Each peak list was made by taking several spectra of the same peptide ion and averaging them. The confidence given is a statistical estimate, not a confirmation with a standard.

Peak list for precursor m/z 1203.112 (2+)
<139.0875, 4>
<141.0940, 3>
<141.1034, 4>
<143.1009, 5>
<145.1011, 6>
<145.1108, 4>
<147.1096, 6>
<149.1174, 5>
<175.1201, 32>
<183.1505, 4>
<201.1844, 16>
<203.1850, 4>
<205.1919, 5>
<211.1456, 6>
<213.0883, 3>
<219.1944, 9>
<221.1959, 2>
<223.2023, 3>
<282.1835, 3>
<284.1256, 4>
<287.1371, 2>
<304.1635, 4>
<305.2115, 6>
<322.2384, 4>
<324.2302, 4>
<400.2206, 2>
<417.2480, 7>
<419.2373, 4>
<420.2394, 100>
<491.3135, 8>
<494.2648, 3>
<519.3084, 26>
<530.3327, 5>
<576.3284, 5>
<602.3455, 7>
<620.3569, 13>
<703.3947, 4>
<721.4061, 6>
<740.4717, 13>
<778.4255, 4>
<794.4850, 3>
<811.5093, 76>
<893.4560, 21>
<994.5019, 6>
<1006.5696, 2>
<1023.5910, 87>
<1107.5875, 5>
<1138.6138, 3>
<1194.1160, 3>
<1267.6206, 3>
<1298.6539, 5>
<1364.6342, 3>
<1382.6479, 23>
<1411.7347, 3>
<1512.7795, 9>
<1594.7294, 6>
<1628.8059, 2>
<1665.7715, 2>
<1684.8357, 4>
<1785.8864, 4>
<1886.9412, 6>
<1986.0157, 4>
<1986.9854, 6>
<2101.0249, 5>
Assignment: [iTRAQ8plex]-DVTTGDTLC[Carbamidomethyl]DPDAPIILER - 99%
Formula: C95[13C]7H169N26[15N]O37S; Backbone bonds with an ion: 16 of 18; Taxon: Escherichia coli; Residues whose order the peaks leave open: P11-D12, P14-I15
Fragment ions: 175.1201 -> y1+ | 183.1505 -> internal PI-CO | 211.1456 -> internal PI | 213.0883 -> internal DP | 282.1835 -> internal API | 284.1256 -> internal PDA | 287.1371 -> y2-NH3+ | 304.1635 -> y2+ | 305.2115 -> tag ion | 324.2302 -> internal PII | 400.2206 -> y3-NH3+ | 417.2480 -> y3+ | 420.2394 -> b1+ | 491.3135 -> a2+ | 494.2648 -> internal PDAPI | 519.3084 -> b2+ | 530.3327 -> y4+ | 602.3455 -> b3-H2O+ | 620.3569 -> b3+ | 703.3947 -> b4-H2O+ | 721.4061 -> b4+ | 740.4717 -> y6+ | 778.4255 -> b5+ | 794.4850 -> y7-NH3+ | 811.5093 -> y7+ | 893.4560 -> b6+ | 994.5019 -> b7+ | 1006.5696 -> y9-NH3+ | 1023.5910 -> y9+ | 1107.5875 -> b8+ | 1138.6138 -> y10+ | 1194.1160 -> precursor-H2O++ | 1267.6206 -> b9+ | 1298.6539 -> y11+ | 1364.6342 -> b10-H2O+ | 1382.6479 -> b10+ | 1411.7347 -> y12+ | 1512.7795 -> y13+ | 1594.7294 -> b12+ | 1665.7715 -> b13+ | 1684.8357 -> y15+ | 1785.8864 -> y16+ | 1886.9412 -> y17+ | 1986.0157 -> y18+

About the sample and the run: Source organism: Escherichia coli. These are HCD spectra.